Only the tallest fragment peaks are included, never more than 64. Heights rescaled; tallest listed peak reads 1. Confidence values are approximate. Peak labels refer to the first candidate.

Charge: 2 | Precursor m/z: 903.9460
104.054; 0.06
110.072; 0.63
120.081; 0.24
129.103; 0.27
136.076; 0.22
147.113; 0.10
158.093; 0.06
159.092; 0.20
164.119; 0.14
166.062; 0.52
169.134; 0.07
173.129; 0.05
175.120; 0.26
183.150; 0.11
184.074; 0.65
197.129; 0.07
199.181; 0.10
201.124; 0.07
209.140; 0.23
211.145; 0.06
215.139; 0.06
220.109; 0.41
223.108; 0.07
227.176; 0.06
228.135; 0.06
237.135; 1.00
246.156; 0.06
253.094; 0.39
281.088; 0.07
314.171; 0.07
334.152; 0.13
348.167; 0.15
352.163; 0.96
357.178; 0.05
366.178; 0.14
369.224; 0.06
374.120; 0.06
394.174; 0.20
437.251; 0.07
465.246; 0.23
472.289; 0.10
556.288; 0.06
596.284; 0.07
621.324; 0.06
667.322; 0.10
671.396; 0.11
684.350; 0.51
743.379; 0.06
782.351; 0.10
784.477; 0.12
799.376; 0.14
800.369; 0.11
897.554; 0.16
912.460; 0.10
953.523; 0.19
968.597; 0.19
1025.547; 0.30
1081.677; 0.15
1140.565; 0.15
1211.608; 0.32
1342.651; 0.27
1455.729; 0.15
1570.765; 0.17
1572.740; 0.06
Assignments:
175.120 y1 +R
246.156 y2 +A
556.288 y4 +YF
684.350 y5 +Q
799.376 y6 +D
912.460 y7 +I
1025.547 y8 +L
1140.565 y9 +D
1211.608 y10 +A
1342.651 y11 +M
1455.729 y12 +L
1570.765 y13 +D
237.135 b2 +VH
352.163 b3 +D
465.246 b4 +L
596.284 b5 +M
667.322 b6 +A
782.351 b7 +D
158.093 y1-NH3
334.152 b3-H2O
209.140 a2
437.251 a4
199.181 internal-LI-CO
227.176 internal-LI
253.094 internal-HD
357.178 internal-IDQ
366.178 internal-HDL
104.054 immonium M
110.072 immonium H
120.081 immonium F
136.076 immonium Y
What it could be: {"VHDLMADLIDQYFAR": 0.99}
Mods: none; Calculated monoisotopic mass: 1805.8771 Da; Precursor error: +0.2 ppm; Explained intensity: 60%; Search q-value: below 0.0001; Source protein: Pyrimidine 5'-nucleotidase (NCU05264, Q7S8C1); Location: 37-51

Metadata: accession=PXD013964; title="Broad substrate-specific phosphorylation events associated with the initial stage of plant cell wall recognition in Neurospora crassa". This one is from Neurospora crassa. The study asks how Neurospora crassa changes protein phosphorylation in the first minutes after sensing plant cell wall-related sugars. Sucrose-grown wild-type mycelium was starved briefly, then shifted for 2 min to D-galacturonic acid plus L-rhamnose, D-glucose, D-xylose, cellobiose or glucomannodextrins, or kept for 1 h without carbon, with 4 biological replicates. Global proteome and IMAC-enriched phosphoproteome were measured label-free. The enzyme used for digestion was trypsin. The mass spectrometer used for acquisition was Q Exactive.